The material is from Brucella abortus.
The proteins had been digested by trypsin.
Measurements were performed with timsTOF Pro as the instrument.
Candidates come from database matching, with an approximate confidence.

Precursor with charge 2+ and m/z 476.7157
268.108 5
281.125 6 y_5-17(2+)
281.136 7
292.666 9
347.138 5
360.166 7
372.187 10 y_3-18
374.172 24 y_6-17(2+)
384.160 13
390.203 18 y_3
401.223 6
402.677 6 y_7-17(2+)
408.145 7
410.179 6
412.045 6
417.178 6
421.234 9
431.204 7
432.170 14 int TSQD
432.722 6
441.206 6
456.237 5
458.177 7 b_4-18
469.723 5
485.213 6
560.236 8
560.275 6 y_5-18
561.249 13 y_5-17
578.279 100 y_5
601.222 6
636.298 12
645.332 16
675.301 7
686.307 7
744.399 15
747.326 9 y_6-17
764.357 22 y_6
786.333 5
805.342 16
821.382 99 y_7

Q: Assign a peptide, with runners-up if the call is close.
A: MGWTSQDK - high, 98%